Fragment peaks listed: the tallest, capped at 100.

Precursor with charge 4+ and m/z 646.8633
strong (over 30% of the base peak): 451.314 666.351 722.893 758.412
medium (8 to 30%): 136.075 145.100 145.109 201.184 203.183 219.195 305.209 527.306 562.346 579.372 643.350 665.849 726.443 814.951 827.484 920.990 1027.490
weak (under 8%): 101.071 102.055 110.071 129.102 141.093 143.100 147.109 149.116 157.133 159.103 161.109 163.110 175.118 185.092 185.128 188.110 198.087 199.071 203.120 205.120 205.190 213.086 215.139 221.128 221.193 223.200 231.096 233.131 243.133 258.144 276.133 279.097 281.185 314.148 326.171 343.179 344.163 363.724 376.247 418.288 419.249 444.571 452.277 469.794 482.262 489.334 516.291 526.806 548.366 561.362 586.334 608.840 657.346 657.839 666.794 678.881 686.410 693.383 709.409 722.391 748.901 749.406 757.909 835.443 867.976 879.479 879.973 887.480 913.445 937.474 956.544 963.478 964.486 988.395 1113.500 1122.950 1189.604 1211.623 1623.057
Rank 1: (+304.21)-NSK(+304.21)DYDIAIETFQK(+304.21) 99%
Precursor error: -2.8 ppm; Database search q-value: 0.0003; Neutral mass: 2583.424 Da
Labelled peaks:
451.314	y1 +K(+304.21)
579.372	y2 +Q
726.443	y3 +F
363.724	y3^2
827.484	y4 +T
419.249	b1 +(+304.21)-N
469.794	b3^2 +SK(+304.21)
527.306	b4^2 +D
608.840	b5^2 +Y
666.351	b6^2 +D
722.893	b7^2 +I
758.412	b8^2 +A
814.951	b9^2 +I
879.479	b10^2 +E
561.362	y2-H2O
562.346	y2-NH3
709.409	y3-NH3
757.909	y10-NH3^2
657.346	b6-H2O^2
657.839	b6-NH3^2
749.406	b8-H2O^2
920.990	b11-H2O^2
157.133	IA-CO internal
185.128	IA internal
213.086	ET-H2O internal
215.139	IE-CO internal
231.096	ET internal
243.133	IE internal
276.133	FQ internal
279.097	DY internal
101.071	imm(Q)
102.055	imm(E)
136.075	imm(Y)
305.209	cleaved tag
879.973	b10^2+i

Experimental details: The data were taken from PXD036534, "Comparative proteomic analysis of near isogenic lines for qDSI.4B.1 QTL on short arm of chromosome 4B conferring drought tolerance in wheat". Organism(s): Triticum aestivum. Conditions of this sample: strain: near-isogenic line pair qDSI.4B.1-8; material: flag leaf; time: 7 days after anthesis; fraction: 8. Proteolysis was carried out with trypsin. MS used: Q Exactive HF.